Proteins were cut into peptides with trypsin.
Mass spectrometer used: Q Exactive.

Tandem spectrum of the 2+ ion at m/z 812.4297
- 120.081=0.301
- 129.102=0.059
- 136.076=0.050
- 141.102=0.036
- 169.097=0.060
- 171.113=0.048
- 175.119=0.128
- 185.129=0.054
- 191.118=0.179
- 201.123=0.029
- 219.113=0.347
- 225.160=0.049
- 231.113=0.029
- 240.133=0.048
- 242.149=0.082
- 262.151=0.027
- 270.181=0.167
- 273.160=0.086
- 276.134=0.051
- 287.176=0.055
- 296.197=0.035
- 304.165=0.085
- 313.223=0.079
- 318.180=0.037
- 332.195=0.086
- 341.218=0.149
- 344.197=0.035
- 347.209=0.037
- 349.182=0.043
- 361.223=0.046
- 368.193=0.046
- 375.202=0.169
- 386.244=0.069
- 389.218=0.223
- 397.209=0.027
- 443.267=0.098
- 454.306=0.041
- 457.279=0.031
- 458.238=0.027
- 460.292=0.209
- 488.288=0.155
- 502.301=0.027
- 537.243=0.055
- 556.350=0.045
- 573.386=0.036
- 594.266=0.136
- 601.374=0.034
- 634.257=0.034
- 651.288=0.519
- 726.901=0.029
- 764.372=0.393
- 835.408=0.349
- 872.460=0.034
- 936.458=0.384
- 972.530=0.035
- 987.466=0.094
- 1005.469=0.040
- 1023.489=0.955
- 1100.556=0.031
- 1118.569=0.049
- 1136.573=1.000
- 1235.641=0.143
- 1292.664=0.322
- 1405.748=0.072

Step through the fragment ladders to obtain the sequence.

The precursor m/z of 812.4297 at charge 2+ translates to a neutral mass of 1622.845 Da.

y ions in order from the C-terminus, measured from water plus a proton (19.018):
y1 175.119: +156.101 = R
y2 262.151: +87.032 = S
y3 349.182: +87.031 = S
y5 537.243: +188.061 = a gap (could be G + M, or S + T, in either order)
y6 594.266: +57.023 = G
y7 651.288: +57.022 = G
y8 764.372: +113.084 = L/I
y9 835.408: +71.036 = A
y10 936.458: +101.050 = T
y11 1023.489: +87.031 = S
y12 1136.573: +113.084 = L/I
y13 1235.641: +99.068 = V
y14 1292.664: +57.023 = G
y15 1405.748: +113.084 = L/I
MH+ - last y ion: 218.10 = a gap (could be A + F, in either order)

b series from the N-terminal end, starting value H+ (1.007):
b2 219.113: +218.106 = a gap (could be A + F, in either order)
b3 332.195: +113.082 = L/I
b4 389.218: +57.023 = G
b5 488.288: +99.070 = V
b6 601.374: +113.086 = L/I

From these steps alone: [218.106]LGVLSTALGG[188.061]SSR. Read L as L or I.

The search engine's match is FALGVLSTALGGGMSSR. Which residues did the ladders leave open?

FA accounts for the 218.106 gap (calc. 218.106).
GM accounts for the 188.061 gap (calc. 188.062).
Peptide mass: 1622.845 Da (calculated).

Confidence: 99%
Interpreted peaks: Imm-F 120.081, internal-LG 171.113, y(1) 175.119, internal-AL 185.129, a(2) 191.118, internal-LS 201.123, b(2) 219.113, internal-ALG 242.149, y(2) 262.151, internal-LGV 270.181, b(3) 332.195, internal-ALGV 341.218, y(3) 349.182, a(4) 361.223, b(4) 389.218, a(5) 460.292, b(5) 488.288, y(5) 537.243, y(6) 594.266, b(6) 601.374, y(7)-NH3 634.257, y(7) 651.288, y(8) 764.372, y(9) 835.408, y(10) 936.458, y(11) 1023.489, y(12)-H2O 1118.569, y(12) 1136.573, y(13) 1235.641, y(14) 1292.664, y(15) 1405.748